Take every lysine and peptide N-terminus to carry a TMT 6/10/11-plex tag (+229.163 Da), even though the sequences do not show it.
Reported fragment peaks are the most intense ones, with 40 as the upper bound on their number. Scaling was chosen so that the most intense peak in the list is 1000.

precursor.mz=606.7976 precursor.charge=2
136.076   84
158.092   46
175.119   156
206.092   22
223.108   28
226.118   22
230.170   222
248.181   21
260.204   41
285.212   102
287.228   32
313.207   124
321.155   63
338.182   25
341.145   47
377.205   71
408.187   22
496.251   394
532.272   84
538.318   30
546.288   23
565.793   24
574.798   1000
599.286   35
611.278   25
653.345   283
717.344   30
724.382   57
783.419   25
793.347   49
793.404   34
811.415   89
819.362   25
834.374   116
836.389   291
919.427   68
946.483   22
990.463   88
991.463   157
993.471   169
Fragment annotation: 175.119 y1, 338.182 y2, 496.251 y4, 611.278 y5, 836.389 y7, 377.205 b1, 717.344 b4, 158.092 y1-NH3, 321.155 y2-NH3, 408.187 y3-NH3, 819.362 y7-NH3, 538.318 b3-CH4SO, 653.345 b4-CH4SO, 724.382 b5-CH4SO, 811.415 b6-CH4SO, 574.798 parent-CH4SO++, 341.145 internal PQD, 136.076 immonium Y, 230.170 intact tag
Ranked matches: {"M[+15.9949]PQDASYR": "very strong"}
Modified residues: oxidation on M1; Molecular formula: C48[13C]4H82N13[15N]O17S; Monoisotopic mass: 1211.5808 Da; Precursor mass error: -0.1 ppm; Bonds covered: 5 of 7; Precursor neutral mass: 1211.581 Da; Order taken from the database: P2-Q3, A5-S6

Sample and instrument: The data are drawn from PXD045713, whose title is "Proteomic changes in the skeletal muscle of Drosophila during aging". This sample is of Drosophila melanogaster origin. Recorded for this sample: run type: fraction series; strain: w1118; material: thorax (skeletal muscle), male; mixed conditions: age 1 week and 8 weeks; fraction: 14. Proteolysis: trypsin. The measurements used Orbitrap Fusion as the mass spectrometer and HCD for fragmentation.